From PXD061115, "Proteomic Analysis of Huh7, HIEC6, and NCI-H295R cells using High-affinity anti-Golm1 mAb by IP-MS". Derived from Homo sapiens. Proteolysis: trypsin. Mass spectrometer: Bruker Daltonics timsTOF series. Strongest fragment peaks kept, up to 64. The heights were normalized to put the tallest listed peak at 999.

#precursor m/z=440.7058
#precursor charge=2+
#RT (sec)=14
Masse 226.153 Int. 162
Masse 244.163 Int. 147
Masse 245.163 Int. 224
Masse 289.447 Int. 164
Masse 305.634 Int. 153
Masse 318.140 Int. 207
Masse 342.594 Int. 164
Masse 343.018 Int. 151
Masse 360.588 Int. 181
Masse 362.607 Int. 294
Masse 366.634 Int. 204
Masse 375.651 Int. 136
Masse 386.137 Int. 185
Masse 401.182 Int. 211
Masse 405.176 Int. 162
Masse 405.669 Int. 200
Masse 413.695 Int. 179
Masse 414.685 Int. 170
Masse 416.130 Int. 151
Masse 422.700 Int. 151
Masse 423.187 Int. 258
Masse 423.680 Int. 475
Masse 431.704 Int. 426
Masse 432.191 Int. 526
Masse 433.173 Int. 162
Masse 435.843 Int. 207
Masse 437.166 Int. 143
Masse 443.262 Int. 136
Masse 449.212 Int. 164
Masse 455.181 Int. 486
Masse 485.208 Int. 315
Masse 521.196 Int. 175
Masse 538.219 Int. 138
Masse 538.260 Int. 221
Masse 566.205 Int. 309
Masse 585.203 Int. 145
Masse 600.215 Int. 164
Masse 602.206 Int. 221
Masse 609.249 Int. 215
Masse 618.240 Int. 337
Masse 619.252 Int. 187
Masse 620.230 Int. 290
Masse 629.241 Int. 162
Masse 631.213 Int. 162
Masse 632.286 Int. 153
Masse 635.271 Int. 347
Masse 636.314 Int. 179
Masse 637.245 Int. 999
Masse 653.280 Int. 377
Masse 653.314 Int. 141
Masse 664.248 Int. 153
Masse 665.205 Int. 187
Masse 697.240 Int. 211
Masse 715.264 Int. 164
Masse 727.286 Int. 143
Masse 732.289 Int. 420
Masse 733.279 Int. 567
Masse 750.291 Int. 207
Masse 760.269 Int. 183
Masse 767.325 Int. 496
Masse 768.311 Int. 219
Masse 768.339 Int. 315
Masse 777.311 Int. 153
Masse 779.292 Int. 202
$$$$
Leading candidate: LNDAQAPK and an aluminium ion in place of three protons (+23.958 Da), position not fixed by the fragments
Probability correct: 90%
Runners-up: none found
Protein: Immunoglobulin G-binding protein A (spa, P38507); Species: Staphylococcus aureus
Identified fragments:
  226.153 y_2-18
  244.163 y_2
  318.140 y_6-18^2
  375.651 y_7-17^2
  431.704 precursor-18^2
  432.191 precursor-17^2
  443.262 y_4
  538.219 a_5
  566.205 b_5
  609.249 a_6
  619.252 b_6-18
  620.230 b_6-17
  635.271 y_6-18
  637.245 b_6
  653.280 y_6
  750.291 y_7-17
  767.325 y_7